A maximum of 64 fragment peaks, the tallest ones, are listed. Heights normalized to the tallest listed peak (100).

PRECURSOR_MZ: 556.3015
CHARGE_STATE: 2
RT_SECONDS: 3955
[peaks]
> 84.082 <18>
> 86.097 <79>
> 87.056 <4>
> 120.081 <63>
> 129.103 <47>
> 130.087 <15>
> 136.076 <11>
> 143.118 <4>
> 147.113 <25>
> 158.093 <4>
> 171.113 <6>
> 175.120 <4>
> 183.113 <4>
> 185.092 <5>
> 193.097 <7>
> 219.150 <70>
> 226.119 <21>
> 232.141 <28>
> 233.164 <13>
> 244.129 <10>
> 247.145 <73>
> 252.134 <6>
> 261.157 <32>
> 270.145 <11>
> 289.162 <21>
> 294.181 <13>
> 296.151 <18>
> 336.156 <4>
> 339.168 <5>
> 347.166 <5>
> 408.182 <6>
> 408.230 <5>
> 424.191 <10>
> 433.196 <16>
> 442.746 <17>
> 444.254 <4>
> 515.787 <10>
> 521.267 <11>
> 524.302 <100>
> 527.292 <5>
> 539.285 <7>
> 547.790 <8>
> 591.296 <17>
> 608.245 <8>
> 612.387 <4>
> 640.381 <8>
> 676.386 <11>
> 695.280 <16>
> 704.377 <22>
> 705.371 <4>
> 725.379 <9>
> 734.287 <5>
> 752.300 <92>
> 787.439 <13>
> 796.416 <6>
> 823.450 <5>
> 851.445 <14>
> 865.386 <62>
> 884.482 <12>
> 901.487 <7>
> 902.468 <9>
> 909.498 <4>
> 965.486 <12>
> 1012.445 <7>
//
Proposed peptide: RTSVM[Oxidation]IFNK
ID confidence: confident
Not ruled out: nothing close
PTMs: oxidation on M5; Formula: C48H82N14O14S; Precursor mass error: +2.6 ppm; Intensity explained: 45%; Bonds covered: 5 of 8; Order taken from the database: R1-V4
Fragment assignments: 147.11 is y1, 261.16 is y2, 408.23 is y3, 444.25 is b4, 591.30 is b5, 296.15 is b5^2+, 704.38 is b6, 851.45 is b7, 965.49 is b8, 129.10 is y1-H2O, 130.09 is y1-NH3, 244.13 is y2-NH3, 527.29 is b5-CH4SO, 640.38 is b6-CH4SO, 901.49 is b8-CH4SO, 676.39 is a6, 823.45 is a7, 524.30 is parent-CH4SO^2+, 547.79 is parent-NH3^2+, 84.08 is immonium K-NH3, 86.10 is immonium L/I, 87.06 is immonium N, 120.08 is immonium F

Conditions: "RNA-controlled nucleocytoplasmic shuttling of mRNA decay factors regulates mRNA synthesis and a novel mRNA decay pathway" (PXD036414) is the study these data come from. Source organism: Saccharomyces cerevisiae. Recorded for this sample: treatment: anti-FLAG pull-down (bait Xrn1-FLAG); extract: SDS-PAGE in-gel tryptic digest. Proteins were proteolysed with trypsin. Tandem mass spectra were obtained on Q Exactive by means of HCD fragmentation.